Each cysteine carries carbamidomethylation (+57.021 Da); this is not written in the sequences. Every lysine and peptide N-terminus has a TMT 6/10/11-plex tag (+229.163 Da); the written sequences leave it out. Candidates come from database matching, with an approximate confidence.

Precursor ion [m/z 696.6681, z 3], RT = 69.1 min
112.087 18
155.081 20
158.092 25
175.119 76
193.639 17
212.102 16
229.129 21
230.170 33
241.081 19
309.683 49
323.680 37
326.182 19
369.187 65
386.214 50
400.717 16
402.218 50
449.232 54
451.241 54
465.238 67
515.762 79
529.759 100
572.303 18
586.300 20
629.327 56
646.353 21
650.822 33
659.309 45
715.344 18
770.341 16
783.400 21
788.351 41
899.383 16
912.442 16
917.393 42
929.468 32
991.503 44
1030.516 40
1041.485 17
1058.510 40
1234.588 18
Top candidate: RMEPGEELEEEGSPGGR [very high, 99%]
Calculated mass: 2086.9792 Da
Mass error: +1.5 ppm
Explained intensity: 70%
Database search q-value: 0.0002
Protein's organism: Homo sapiens
Observed mass: 2086.982 Da
What each peak is:
112.09 imm(R-NH3)
155.08 int PG
158.09 y1-NH3
175.12 y1
193.64 b1^2
212.10 int PGG
230.17 whole tag
323.68 b3^2
369.19 y4-NH3
386.21 y4
400.72 b5^2
465.24 b6^2
529.76 b7^2
586.30 b8^2
629.33 b3-NH3
646.35 b3
650.82 b9^2
659.31 y7
715.34 b10^2
770.34 y8-H2O
783.40 b5-NH3
788.35 y8
899.38 y9-H2O
912.44 b6-NH3
917.39 y9
929.47 b6
1030.52 a7
1041.49 b7-NH3
1058.51 b7

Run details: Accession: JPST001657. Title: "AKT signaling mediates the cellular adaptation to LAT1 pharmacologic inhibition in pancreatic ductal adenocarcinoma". Derived from Homo sapiens. Sample conditions: strain: MIA PaCa-2; material: cells. Proteins were cut into peptides with trypsin. The instrument was Q Exactive.